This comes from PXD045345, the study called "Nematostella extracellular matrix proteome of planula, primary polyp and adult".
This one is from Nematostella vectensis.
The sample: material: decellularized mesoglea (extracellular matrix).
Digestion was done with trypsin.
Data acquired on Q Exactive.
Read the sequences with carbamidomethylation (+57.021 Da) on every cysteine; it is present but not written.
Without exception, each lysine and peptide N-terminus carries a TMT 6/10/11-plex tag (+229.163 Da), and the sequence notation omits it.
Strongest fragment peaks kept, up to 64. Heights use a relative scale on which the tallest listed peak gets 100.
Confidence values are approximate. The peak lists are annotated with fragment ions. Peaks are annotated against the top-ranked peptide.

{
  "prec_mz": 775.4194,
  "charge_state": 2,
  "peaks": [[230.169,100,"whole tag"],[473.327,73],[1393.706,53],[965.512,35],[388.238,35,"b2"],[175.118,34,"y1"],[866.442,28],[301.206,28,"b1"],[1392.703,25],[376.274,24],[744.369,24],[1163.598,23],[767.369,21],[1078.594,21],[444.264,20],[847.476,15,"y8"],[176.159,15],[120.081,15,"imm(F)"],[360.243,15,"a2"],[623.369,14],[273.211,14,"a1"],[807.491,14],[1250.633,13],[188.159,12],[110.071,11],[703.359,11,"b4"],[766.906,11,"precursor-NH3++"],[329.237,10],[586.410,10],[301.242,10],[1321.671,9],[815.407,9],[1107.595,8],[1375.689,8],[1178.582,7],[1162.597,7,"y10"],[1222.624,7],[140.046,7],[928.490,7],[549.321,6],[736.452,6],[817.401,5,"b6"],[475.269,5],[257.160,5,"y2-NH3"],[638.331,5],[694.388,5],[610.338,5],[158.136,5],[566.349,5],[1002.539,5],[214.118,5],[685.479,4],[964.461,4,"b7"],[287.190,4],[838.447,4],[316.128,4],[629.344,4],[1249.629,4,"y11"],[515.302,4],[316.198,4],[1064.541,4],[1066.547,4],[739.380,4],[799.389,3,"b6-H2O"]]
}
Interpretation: ASPW(+31.99)GGFVNVVR, probability 90%
Modified residues: dioxidation on W4
Elemental formula: C68[13C]4H109N18[15N]O19
Theoretical neutral mass: 1548.8252 Da
Intensity explained: 34%
Bond coverage: 6 of 11
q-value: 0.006
Taxon: Nematostella vectensis